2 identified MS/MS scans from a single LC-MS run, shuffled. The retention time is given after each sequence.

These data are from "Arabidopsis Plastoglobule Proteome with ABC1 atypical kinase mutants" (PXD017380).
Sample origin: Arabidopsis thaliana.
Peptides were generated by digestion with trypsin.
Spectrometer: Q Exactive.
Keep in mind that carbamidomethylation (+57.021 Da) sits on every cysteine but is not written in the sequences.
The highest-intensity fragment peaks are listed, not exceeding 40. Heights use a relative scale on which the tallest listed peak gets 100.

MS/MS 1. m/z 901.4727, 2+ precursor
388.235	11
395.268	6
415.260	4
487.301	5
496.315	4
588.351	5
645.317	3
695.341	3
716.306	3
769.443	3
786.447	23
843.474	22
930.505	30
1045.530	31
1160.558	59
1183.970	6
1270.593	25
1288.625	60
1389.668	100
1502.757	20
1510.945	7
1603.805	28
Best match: VVTLTQDDSGPTTVNVR
Chance of being right: 99%
Lower-ranked matches: none
Identified fragments:
1389.67	y13
1288.63	y12
1160.56	y11
1045.53	y10
930.51	y9
1603.81	y15
786.45	y7
843.47	y8
1502.76	y14
388.24	y3
395.27	b4-H2O
487.30	y4
588.35	y5
496.32	b5-H2O
415.26	internal VTLT
695.34	y13++
RT (min): 30.2

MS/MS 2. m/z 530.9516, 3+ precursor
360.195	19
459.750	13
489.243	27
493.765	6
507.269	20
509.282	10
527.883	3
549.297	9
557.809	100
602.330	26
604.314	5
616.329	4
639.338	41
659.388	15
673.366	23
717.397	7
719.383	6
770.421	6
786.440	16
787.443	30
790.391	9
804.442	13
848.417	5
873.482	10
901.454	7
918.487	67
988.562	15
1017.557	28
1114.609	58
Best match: AEIYPVMQNEIRK
Chance of being right: 99%
Lower-ranked matches: none
Identified fragments:
557.81	y9++
918.49	y7
1114.61	y9
639.34	y10++
787.44	y6
1017.56	y8
673.37	b6
507.27	y12+++
360.20	internal YPV
659.39	y5
459.75	y7++
509.28	y8++
549.30	y9-NH3++
901.45	y7-NH3
770.42	y6-NH3
RT (min): 29.4